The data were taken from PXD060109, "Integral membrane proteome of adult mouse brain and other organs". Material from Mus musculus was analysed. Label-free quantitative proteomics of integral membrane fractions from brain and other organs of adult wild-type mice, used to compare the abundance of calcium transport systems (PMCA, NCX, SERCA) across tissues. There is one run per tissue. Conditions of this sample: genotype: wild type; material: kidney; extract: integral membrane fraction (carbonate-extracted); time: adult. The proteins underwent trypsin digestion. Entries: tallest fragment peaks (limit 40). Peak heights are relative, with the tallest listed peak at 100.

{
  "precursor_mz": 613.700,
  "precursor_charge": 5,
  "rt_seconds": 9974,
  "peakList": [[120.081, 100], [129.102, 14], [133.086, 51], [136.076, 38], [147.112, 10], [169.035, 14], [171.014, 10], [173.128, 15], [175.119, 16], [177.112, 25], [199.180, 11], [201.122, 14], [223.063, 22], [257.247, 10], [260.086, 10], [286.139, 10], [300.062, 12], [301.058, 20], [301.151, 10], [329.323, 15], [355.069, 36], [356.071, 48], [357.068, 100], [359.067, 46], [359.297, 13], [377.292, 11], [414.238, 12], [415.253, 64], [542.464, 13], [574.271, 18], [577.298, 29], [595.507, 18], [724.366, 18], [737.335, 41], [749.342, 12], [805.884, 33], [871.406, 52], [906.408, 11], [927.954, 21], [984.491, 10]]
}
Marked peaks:
mz,ion
175.12,y1
574.27,y4
737.34,y5
749.34,y11++
805.88,y12++
871.41,y13++
927.95,y14++
301.15,b3
414.24,b4
577.30,b5
724.37,b6
984.49,b17++
260.09,internal SGD
286.14,internal GDI
120.08,Imm-F
136.08,Imm-Y
Top hit: KGDIYFNSGDLLMIDRENFVYFHDR
Probability: 0.99
PTMs: none; Formula: C139H202N36O41S; Cleavages seen: 12 of 24; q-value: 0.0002; Protein match: Long-chain fatty acid transport protein 2 (Slc27a2, O35488); Residues: 456-480; Precursor neutral mass: 3063.464 Da